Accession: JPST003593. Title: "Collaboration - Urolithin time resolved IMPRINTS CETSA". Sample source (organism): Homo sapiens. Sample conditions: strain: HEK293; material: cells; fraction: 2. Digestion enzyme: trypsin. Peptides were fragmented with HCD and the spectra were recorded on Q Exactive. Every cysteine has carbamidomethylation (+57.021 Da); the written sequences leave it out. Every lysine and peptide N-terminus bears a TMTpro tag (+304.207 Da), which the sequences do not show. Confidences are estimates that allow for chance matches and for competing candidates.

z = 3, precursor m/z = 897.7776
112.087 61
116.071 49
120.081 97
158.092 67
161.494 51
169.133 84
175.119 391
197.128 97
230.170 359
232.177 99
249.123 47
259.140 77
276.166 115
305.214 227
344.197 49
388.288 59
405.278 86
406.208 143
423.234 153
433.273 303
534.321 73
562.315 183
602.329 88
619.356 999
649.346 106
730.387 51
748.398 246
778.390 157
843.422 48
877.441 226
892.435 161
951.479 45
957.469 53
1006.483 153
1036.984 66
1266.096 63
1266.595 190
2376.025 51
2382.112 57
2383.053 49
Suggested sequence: QESENSCNKEEEPVFTR (near certain, 99%)
PTMs: only the fixed ones | Calculated mass: 2690.3103 Da | Share of listed intensity explained: 81% | Protein match: Protein PRRC2C (PRRC2C, Q9Y520) | Location: 614-630 | Measured neutral mass: 2690.311 Da | Order not fixed by the main ion series: S6-K9, P13-V14
Fragment matches: y5 619.356; y1 175.119; b1 433.273; y6 748.398; cleaved tag 305.214; y7 877.441; b2 562.315; b5 892.435; b4 778.390; y8 1006.483; y3 423.234; y3-NH3 406.208; y2 276.166; b3 649.346; int. PV 197.128; imm. F 120.081; y5-NH3 602.329; a1 405.278; int. PV-CO 169.133; y2-NH3 259.140; a2 534.321; y1-NH3 158.092; b12²⁺ 1036.984; imm. R-NH3 112.087; y13²⁺ 957.469; y6-H2O 730.387; int. PVF 344.197; b9²⁺ 843.422; int. FT 249.123